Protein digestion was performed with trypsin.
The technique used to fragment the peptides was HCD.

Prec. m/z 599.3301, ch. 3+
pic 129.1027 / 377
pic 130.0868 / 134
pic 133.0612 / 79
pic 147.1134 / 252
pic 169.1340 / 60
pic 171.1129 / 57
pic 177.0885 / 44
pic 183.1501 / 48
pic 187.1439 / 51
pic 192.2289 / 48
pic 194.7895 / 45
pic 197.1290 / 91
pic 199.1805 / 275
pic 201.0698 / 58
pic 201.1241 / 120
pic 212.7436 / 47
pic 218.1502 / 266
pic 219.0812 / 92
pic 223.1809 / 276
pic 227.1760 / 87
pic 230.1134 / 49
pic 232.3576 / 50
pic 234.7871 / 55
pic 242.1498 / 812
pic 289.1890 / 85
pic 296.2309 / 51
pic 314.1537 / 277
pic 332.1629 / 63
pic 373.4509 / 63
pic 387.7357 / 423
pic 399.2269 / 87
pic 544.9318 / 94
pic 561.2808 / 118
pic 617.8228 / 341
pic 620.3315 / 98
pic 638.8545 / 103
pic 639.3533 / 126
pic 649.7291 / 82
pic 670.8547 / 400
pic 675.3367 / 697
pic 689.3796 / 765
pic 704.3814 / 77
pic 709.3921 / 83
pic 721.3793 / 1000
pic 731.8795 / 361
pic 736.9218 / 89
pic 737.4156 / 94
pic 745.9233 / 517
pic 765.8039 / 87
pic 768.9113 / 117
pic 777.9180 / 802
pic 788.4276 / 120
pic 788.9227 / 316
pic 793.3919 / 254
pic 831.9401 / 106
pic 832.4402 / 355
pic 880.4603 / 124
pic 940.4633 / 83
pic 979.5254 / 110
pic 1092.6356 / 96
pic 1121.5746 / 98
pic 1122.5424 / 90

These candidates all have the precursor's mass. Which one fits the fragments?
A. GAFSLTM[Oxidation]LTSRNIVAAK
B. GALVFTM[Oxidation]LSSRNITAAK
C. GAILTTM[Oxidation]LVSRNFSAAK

It's C: GAILTTM[Oxidation]LVSRNFSAAK.

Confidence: near certain
Fragment matches: y1-H2O at 129.10, y1-NH3 at 130.09, y1 at 147.11, y2-NH3 at 201.12, y2 at 218.15, internal SAA at 230.11, b3 at 242.15, y3 at 289.19, y11²⁺ at 620.33, y12-CH4SO²⁺ at 638.85, y12-CH4SO²⁺+i at 639.35, y12²⁺ at 670.85, y13-CH4SO²⁺ at 689.38, y13²⁺ at 721.38, y14-CH4SO²⁺ at 745.92, y14-H2O²⁺ at 768.91, y14²⁺ at 777.92, y8 at 880.46, y9 at 979.53, y10 at 1092.64